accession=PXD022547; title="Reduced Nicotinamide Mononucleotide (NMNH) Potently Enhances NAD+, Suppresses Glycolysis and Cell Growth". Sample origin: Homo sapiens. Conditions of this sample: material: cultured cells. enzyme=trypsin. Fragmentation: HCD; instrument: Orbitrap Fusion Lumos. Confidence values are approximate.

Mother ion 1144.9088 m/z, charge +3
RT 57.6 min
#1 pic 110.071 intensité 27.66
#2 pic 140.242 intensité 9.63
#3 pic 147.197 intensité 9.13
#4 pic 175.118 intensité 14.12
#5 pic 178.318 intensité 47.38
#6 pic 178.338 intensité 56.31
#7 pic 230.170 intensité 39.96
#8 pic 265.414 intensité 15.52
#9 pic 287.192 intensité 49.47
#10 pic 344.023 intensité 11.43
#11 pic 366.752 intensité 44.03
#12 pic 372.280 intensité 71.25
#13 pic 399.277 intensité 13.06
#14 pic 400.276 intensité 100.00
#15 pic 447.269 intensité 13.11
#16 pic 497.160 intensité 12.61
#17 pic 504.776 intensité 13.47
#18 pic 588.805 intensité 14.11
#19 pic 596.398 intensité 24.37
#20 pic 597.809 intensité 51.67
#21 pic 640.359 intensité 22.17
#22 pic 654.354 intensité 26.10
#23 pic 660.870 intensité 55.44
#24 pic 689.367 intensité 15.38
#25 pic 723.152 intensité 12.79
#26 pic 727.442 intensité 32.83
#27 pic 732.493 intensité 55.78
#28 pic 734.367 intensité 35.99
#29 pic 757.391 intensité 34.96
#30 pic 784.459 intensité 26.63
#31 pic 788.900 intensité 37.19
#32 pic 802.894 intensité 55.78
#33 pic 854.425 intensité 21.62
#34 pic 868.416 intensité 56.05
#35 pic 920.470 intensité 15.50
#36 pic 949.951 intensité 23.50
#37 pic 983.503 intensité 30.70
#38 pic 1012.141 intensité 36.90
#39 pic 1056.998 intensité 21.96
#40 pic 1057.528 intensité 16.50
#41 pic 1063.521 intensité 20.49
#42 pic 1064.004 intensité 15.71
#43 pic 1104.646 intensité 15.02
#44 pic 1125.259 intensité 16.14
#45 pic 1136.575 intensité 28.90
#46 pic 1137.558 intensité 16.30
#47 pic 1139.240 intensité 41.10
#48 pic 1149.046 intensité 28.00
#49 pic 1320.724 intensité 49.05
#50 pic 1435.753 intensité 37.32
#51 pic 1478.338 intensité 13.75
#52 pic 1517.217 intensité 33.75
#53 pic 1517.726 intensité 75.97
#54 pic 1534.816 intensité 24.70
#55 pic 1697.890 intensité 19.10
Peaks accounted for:
175.118: y1 +R
732.493: y4 +K(tmt)VT
366.752: y4++
1104.646: y8
1320.724: y10 +SE
660.870: y10++
1435.753: y11 +D
1534.816: y12 +V
1697.890: y13 +Y
983.503: y15++ +HM
1063.521: y16++ +C(cam)
1517.217: y25++
287.192: b1 +(tmt)-G
400.276: b2 +I
596.398: b4 +PV
727.442: b5 +M
784.459: b6 +G
504.776: b8++ +HS
597.809: b10++ +EG
654.354: b11++ +I
734.367: b12++ +C(cam)
802.894: b13++ +H
868.416: b14++ +M
949.951: b15++ +Y
1056.998: b17++ +VD
588.805: b10-H2O++
372.280: a2
1139.240: parent-NH3+++
110.071: immonium H
230.170: tag ion
1517.726: y25++ M+1
ID: (tmt)-GIPVMGHSEGIC(cam)HMYVDSEASVDK(tmt)VTR
Estimated probability: 99%
Mods: a TMT 6/10/11-plex tag on the N-terminus, carbamidomethylation on C12 and a TMT 6/10/11-plex tag on K24
Precursor error: +0.1 ppm
Share of listed intensity explained: 70%
Cleavages seen: 17 of 26
Protein: Delta-1-pyrroline-5-carboxylate synthase (ALDH18A1, P54886)
Protein positions: 573-599
Species: Homo sapiens
Neutral mass: 3431.705 Da